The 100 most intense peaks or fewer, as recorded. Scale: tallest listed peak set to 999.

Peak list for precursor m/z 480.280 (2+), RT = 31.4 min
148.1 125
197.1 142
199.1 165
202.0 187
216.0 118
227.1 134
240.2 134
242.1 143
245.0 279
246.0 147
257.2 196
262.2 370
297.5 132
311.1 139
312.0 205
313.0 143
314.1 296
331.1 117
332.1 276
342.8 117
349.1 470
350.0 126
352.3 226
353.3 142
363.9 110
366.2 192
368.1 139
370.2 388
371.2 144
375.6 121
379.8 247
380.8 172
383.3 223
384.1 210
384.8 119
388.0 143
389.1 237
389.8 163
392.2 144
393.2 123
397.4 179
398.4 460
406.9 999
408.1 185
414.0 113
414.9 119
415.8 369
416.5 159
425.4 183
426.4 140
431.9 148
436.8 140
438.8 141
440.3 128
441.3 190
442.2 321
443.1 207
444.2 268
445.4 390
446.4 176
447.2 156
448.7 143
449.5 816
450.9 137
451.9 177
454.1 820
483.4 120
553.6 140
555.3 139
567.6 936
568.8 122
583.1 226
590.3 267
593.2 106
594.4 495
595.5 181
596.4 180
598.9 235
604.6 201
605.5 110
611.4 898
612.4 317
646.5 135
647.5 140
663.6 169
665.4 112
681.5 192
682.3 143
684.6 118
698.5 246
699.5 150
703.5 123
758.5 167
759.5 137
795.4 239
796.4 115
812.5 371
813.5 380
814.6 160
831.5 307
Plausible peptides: {"KKLLQSNE": "very strong"}
Modified residues: none | Formula: C41H74N12O14 | Explained intensity: 28% | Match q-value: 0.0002 | Protein match: Nucleoporin nup211 (nup211, O74424) | Location: 71-78 | Measured neutral mass: 958.545 Da
Matched peaks:
148.1 y(1)
262.2 y(2)
349.1 y(3)
590.3 y(5)
703.5 y(6)
831.5 y(7)
257.2 b(2)
370.2 b(3)
483.4 b(4)
611.4 b(5)
698.5 b(6)
812.5 b(7)
406.9 b(7)²⁺
331.1 y(3)-H2O
332.1 y(3)-NH3
240.2 b(2)-NH3
352.3 b(3)-H2O
681.5 b(6)-NH3
350.0 y(3) 13C
612.4 b(5) 13C

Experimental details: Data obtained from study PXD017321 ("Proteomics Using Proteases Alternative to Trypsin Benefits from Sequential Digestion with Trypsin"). Taxon: Schizosaccharomyces pombe OY26. Sample details: strain: oy26; material: whole cell lysate; extract: in-gel digest with GluC. Protease: Glu-C. Data were collected with CID fragmentation on LTQ Orbitrap Elite. Fragment tolerance: 0.5 m/z.